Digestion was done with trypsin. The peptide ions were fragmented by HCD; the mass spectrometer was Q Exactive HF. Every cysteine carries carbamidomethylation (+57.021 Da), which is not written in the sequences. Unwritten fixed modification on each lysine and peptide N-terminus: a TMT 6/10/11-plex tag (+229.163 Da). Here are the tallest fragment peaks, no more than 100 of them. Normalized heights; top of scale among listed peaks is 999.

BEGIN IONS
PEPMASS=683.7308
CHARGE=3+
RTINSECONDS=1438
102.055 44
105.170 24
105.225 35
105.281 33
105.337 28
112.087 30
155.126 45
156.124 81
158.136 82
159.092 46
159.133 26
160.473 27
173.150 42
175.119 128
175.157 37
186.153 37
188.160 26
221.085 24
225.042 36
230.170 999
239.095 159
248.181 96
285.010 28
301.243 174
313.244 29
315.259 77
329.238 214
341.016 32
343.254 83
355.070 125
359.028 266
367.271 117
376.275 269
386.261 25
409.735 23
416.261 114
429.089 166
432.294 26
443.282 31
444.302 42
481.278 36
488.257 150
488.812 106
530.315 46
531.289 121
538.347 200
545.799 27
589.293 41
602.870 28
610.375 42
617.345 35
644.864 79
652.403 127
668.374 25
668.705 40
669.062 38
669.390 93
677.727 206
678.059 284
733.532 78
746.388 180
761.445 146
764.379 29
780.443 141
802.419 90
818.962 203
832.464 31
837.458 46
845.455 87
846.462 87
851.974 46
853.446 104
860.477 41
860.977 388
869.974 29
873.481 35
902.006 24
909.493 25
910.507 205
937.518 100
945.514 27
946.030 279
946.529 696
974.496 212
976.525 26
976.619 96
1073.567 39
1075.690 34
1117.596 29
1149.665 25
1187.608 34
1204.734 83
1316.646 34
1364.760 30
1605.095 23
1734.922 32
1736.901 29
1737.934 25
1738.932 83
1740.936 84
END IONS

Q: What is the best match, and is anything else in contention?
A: VGGSSEVEVNEKK - 99%

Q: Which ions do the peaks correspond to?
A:
- 376.275: y1
- 733.532: y2
- 367.271: y2^2
- 976.619: y4
- 488.812: y4^2
- 1075.690: y5
- 538.347: y5^2
- 1204.734: y6
- 602.870: y6^2
- 652.403: y7^2
- 832.464: y11^2
- 860.977: y12^2
- 329.238: b1
- 386.261: b2
- 443.282: b3
- 530.315: b4
- 617.345: b5
- 746.388: b6
- 845.455: b7
- 974.496: b8
- 1073.567: b9
- 1187.608: b10
- 1316.646: b11
- 837.458: b12^2
- 851.974: y12-H2O^2
- 301.243: a1
- 677.727: parent-H2O^3
- 678.059: parent-NH3^3
- 102.055: E immonium
- 230.170: tag ion
- 846.462: b7 13C